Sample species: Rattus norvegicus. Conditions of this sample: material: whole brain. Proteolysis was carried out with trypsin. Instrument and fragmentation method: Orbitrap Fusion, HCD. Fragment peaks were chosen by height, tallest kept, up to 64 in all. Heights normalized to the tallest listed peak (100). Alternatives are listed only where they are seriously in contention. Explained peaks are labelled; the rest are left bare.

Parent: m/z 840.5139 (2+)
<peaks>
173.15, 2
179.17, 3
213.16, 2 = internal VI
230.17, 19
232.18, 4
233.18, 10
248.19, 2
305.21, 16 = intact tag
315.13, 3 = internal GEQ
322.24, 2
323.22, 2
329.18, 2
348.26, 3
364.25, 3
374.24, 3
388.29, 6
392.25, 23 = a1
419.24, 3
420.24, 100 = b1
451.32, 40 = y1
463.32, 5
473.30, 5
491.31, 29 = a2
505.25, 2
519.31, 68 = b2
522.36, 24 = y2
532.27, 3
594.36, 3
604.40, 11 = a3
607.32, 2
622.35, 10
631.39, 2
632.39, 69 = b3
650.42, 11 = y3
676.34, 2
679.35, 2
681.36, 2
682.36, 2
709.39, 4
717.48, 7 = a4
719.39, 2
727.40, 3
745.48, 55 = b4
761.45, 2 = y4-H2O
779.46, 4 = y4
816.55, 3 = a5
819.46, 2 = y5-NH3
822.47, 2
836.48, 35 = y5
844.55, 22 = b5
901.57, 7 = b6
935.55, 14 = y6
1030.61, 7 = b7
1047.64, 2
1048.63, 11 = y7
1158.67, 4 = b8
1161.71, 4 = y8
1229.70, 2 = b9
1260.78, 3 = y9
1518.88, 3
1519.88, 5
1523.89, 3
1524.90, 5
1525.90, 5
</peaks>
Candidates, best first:
- [+304.2071]-DVILVGEQAK[+304.2071] (0.99)
Modified residues: a TMTpro tag on the N-terminus and a TMTpro tag on K10; Chemical formula: C63[13C]14H132N14[15N]4O22; Calculated monoisotopic mass: 1679.0115 Da; Matched intensity: 81%; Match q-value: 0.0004